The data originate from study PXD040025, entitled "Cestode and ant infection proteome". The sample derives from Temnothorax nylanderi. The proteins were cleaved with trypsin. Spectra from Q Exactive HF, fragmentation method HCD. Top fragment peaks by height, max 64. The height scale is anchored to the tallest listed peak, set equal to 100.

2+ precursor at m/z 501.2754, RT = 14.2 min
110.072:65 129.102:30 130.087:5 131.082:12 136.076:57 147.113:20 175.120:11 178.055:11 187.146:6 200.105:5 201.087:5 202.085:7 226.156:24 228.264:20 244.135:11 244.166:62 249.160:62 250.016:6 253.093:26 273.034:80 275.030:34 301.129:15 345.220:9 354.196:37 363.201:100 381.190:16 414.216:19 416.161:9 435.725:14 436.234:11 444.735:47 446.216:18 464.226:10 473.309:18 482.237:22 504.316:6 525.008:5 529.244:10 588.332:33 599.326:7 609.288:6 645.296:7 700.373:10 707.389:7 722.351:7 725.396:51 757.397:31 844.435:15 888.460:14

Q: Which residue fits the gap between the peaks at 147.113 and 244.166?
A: The two peaks differ by 97.053; this matches proline (P), residue mass 97.053.

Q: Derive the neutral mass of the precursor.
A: Subtract 1.00728 from the m/z and multiply the result by 2: 1000.536 Da.

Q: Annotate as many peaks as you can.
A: 147.11 y1 +K; 244.17 y2 +P; 345.22 y3 +T; 473.31 y4 +K; 588.33 y5 +D; 725.40 y6 +H; 363.20 y6++; 888.46 y7 +Y; 444.74 y7++; 414.22 b3 +IYH; 529.24 b4 +D; 129.10 y1-H2O; 130.09 y1-NH3; 226.16 y2-H2O; 707.39 y6-H2O; 354.20 y6-H2O++; 435.73 y7-H2O++; 249.16 a2; 253.09 internal HD; 301.13 internal YH; 381.19 internal HDK; 416.16 internal YHD; 482.24 internal HDKT; 110.07 imm. H; 136.08 imm. Y

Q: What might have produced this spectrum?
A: IYHDKTPK, probability 0.99

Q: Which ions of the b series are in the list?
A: b3 and b4.